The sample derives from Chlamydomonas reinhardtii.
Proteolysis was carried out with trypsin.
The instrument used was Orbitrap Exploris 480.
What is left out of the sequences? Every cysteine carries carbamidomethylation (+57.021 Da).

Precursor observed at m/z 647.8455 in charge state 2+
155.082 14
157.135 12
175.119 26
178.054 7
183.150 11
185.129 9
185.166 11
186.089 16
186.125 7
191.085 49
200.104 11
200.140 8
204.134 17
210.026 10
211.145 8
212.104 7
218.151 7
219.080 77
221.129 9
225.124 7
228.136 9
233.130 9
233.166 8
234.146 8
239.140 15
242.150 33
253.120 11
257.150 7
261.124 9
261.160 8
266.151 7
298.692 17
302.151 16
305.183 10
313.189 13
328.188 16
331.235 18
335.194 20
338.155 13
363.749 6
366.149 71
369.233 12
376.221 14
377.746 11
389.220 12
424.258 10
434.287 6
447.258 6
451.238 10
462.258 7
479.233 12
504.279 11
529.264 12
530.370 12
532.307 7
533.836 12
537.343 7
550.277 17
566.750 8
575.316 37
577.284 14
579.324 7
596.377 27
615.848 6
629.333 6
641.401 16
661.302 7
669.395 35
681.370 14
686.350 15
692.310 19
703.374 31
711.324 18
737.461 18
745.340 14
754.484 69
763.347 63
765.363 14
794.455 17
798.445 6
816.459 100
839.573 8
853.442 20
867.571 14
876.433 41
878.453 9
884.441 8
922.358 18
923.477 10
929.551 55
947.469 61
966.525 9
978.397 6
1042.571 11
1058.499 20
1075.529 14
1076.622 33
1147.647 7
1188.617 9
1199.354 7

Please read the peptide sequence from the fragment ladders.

The neutral mass is 1293.676 Da for the 2+ precursor at m/z 647.8455.

Stepping through the y ions from the C-terminus, beginning from water plus a proton (19.018):
y2 204.134: +185.116 = a gap that may be G + K (this step gives no order)
y3 305.183: +101.049 = T
y4 376.221: +71.038 = A
y5 504.279: +128.058 = Q
y6 575.316: +71.037 = A
y7 703.374: +128.058 = Q
y8 816.459: +113.085 = L/I
y9 929.551: +113.092 = L/I
y10 1076.622: +147.071 = F
y11 1147.647: +71.025 = A
Last y -> MH+ (whole peptide): 147.04 = M(+15.99)

With a proton (1.007) as the starting point, the b ladder from the N-terminus reads:
b2 219.080: +218.073 = a gap that may be A + M(+15.99), or M + S (this step gives no order)
b3 366.149: +147.069 = F
b4 479.233: +113.084 = L/I

Reading, N- to C-terminus: M(ox)AFLLQAQAT[gap 185.116] (unresolved stretches are given as masses). I and L are not distinguished.

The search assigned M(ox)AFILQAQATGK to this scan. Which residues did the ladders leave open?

The gap of 185.116 is GK, calculated 185.116.
Total: 1293.675 Da calculated, 1293.676 Da from the precursor.

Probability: 99%
Ion assignments:
155.082 → b2-CH4SO+
186.125 → y2-H2O+
191.085 → a2+
204.134 → y2+
219.080 → b2+
302.151 → b3-CH4SO+
305.183 → y3+
313.189 → internal LQA
338.155 → a3+
366.149 → b3+
376.221 → y4+
451.238 → a4+
479.233 → b4+
504.279 → y5+
575.316 → y6+
615.848 → parent-CH4SO++
686.350 → y7-NH3+
703.374 → y7+
798.445 → y8-H2O+
816.459 → y8+
929.551 → y9+
1076.622 → y10+
1147.647 → y11+